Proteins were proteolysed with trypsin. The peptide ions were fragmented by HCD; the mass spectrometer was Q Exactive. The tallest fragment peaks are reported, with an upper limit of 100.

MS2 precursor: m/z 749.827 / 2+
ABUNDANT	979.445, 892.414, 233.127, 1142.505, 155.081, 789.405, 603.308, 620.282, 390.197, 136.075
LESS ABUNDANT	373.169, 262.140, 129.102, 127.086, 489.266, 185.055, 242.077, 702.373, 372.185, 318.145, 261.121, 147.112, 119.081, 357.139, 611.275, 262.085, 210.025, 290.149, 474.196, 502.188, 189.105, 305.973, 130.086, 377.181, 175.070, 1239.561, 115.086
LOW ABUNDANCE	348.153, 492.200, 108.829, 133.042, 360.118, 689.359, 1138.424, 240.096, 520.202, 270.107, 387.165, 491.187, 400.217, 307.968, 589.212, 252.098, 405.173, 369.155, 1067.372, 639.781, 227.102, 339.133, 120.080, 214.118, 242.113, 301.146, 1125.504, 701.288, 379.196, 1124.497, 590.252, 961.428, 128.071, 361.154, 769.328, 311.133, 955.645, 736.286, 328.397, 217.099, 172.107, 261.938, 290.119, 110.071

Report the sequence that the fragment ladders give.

The precursor ion at m/z 749.827 carries charge 2+, so its neutral mass is 1497.639 Da.

y fragments, read from the C-terminus, starting with one water and one proton (19.018):
y1 147.112: +128.094 = K
y2 262.140: +115.028 = D
y3 390.197: +128.057 = Q
y4 489.266: +99.069 = V
y5 603.308: +114.042 = N
y6 702.373: +99.065 = V
y7 789.405: +87.032 = S
y8 892.414: +103.009 = C
y9 979.445: +87.031 = S
y10 1142.505: +163.060 = Y
y11 1239.561: +97.056 = P
The whole peptide (MH+) lies 259.09 above the last y ion, matching a gap consistent with C(+57.02) + V, or M + Q

Reading from the N-terminal end, the b series starts at a proton (1.007):
b 357.139: +356.132 = residues left unassigned
b 520.202: +163.063 = Y

Partial sequence: [259.09]PYSCSVNVQDK.

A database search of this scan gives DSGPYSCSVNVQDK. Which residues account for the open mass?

DSG accounts for the 259.09 gap (calc. 259.080).
Its calculated mass is 1497.641 Da, and the precursor gives 1497.639.

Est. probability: 99%
Assigned peaks:
y1+ 147.112
y2+ 262.140
y3+ 390.197
y4+ 489.266
y5+ 603.308
y6+ 702.373
y7+ 789.405
y8+ 892.414
y9+ 979.445
y10+ 1142.505
y11+ 1239.561
y11++ 620.282
b4+ 357.139
b5+ 520.202
y1-H2O+ 129.102
y1-NH3+ 130.086
y3-H2O+ 372.185
y3-NH3+ 373.169
y9-H2O+ 961.428
y10-H2O+ 1124.497
y11-H2O++ 611.275
b2-H2O+ 185.055
b3-H2O+ 242.077
b4-H2O+ 339.133
b5-H2O+ 502.188
a2+ 175.070
int. GP-CO 127.086
int. GP 155.081
int. VN 214.118
int. PY-CO 233.127
int. SGP 242.113
int. PY 261.121
int. GPY 318.145
int. PYS 348.153
int. SVNV 400.217
int. SGPY 405.173
Y immonium 136.075
y10-H2O+ iso1 1125.504